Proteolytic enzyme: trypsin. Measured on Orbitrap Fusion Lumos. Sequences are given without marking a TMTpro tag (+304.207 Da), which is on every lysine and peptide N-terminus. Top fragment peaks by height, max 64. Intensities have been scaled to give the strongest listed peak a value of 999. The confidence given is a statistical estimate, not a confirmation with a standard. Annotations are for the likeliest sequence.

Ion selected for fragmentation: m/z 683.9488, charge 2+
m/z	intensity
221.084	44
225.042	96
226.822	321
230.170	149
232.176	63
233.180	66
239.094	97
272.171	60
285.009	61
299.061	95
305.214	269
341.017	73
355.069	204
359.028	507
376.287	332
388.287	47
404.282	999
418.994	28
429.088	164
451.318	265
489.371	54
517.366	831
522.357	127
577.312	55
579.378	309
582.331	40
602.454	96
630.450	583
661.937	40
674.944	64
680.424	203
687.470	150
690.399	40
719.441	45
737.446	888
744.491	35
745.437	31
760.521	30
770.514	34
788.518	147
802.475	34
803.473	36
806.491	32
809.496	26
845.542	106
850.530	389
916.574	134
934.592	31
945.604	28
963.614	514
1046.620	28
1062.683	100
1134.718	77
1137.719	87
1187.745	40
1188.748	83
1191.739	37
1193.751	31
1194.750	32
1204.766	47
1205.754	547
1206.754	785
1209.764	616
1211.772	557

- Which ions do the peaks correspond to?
  y1 = 451.318, y2 = 522.357, y3 = 579.378, y4 = 680.424, y5 = 737.446, y6 = 850.530, y7 = 963.614, b1 = 404.282, b2 = 517.366, b3 = 630.450, b4 = 687.470, b5 = 788.518, b6 = 845.542, b7 = 916.574, y5-H2O = 719.441, y7-H2O = 945.604, b5-H2O = 770.514, a1 = 376.287, a2 = 489.371, a3 = 602.454, a5 = 760.521, precursor-H2O 2+ = 674.944, whole tag = 305.214

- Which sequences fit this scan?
  1. VLIGTGAK (prob. 99%)

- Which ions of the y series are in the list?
  y1, y2, y3, y4, y5, y6 and y7.

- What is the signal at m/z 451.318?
  m/z 451.318, ion y1, the last residue (K), charge 1+.